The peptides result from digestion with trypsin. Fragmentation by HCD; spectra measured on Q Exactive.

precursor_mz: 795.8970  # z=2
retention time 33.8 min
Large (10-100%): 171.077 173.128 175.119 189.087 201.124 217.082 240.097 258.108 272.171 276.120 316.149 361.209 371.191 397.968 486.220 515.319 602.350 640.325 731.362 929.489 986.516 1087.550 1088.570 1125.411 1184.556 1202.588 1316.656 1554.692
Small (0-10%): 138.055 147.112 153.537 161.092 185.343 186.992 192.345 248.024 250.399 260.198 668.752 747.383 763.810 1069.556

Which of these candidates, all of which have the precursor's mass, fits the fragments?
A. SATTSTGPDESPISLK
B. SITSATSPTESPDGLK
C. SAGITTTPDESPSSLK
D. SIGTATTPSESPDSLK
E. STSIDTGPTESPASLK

Which one? E, STSIDTGPTESPASLK. Matched fragment ions of the b and y series: 2 for A, 4 for B, 3 for C, 3 for D and 10 for E.

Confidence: 99%
Matched peaks:
258.108 b3-H2O
986.516 y10
929.489 y9
1087.550 y11
1202.588 y12
602.350 y6
515.319 y5
173.128 int(SI-CO)
171.077 b2-H2O
316.149 int(SID)
371.191 b4-H2O
189.087 b2
1184.556 y12-H2O
201.124 int(SI)
217.082 int(DT)
276.120 b3
486.220 b5-H2O
1069.556 y11-H2O
161.092 a2
147.112 y1
260.198 y2